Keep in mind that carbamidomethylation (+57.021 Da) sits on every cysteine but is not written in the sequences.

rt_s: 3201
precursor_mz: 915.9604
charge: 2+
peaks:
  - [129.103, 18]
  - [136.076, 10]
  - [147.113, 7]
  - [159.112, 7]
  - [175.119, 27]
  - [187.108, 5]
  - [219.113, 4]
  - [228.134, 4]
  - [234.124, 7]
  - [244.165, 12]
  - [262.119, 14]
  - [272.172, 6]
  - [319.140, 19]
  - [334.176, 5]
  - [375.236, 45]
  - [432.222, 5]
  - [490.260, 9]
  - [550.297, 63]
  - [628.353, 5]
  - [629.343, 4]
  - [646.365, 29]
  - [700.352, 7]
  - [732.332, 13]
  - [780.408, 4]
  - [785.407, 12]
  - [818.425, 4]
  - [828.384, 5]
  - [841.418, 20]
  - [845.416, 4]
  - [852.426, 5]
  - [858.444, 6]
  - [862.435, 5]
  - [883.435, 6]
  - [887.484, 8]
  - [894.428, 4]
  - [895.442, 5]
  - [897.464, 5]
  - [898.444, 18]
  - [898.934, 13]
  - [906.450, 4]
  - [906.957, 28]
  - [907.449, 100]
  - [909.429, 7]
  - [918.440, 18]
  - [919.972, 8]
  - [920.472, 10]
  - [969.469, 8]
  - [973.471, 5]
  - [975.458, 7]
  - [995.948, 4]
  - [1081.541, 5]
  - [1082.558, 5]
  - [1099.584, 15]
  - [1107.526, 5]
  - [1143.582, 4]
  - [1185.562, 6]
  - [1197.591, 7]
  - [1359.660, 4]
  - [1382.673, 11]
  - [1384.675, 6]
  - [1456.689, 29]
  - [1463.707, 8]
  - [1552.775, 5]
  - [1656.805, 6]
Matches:
1) NFGIGQDIQPDRDLSR: 0.99
PTMs: none; Cleavages seen: 10 of 15; Protein: 60S ribosomal protein L7a (A0A7M6UVP5); Residues: 40-55; Species: Nasonia vitripennis; Measured neutral mass: 1829.906 Da; Order not shown by the fragments: N1-F2, G5-D7, P10-D11, L14-S15
Fragment ions: {"907.449": "prec-NH3²⁺", "550.297": "y9²⁺", "375.236": "y3", "1456.689": "b13", "646.365": "y5", "906.957": "prec-H2O²⁺", "175.119": "y1", "841.418": "y7-NH3", "319.140": "b3", "1099.584": "y9", "262.119": "b2", "732.332": "b7", "785.407": "y14²⁺", "1382.673": "y12-NH3", "490.260": "y4", "969.469": "y8-NH3", "234.124": "a2", "700.352": "y12²⁺", "1197.591": "y10-NH3", "1656.805": "b15", "858.444": "y7", "1185.562": "b11", "1082.558": "y9-NH3", "973.471": "b9", "828.384": "b8-NH3", "1552.775": "y14-NH3", "628.353": "y5-H2O", "432.222": "b4", "845.416": "b8", "629.343": "y5-NH3", "228.134": "int(GIG)"}

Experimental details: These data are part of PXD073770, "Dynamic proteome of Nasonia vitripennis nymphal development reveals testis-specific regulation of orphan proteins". Derived from Nasonia vitripennis. The protein sample was treated with trypsin for digestion. Source instrument: Q Exactive HF.